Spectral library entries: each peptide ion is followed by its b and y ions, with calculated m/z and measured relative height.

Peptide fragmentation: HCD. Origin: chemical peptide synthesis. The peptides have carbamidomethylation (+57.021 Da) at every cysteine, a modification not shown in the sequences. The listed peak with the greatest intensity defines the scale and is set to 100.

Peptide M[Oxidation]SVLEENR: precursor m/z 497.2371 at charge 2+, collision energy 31
175.12	5	y1
235.07	32	b2
289.16	14	y2
330.67	7	y5(2+)
334.14	28	b3
418.20	21	y3
547.25	51	y4
660.33	100	y5
759.40	39	y6
846.43	24	y7

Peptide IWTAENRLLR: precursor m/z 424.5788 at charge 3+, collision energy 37
175.12	70	y1
279.20	2	y4(2+)
288.20	11	y2
300.17	5	b2
336.22	46	y5(2+)
400.74	5	y6(2+)
401.29	15	y3
436.26	19	y7(2+)
486.78	100	y8(2+)
579.82	51	y9(2+)
671.43	2	y5
800.47	1	y6
871.51	3	y7
972.56	1	y8
984.53	2	b8

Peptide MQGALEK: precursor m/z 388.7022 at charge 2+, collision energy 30
147.11	100	y1
260.11	13	b2
276.16	34	y2
317.13	3	b3
389.24	47	y3
460.28	12	y4
517.30	78	y5
645.36	29	y6

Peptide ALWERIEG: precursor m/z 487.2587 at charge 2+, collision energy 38
185.13	9	b2
205.08	2	y2
318.17	1	y3
474.27	18	y4
603.31	52	y5
656.35	6	b5
789.39	100	y6
902.47	4	y7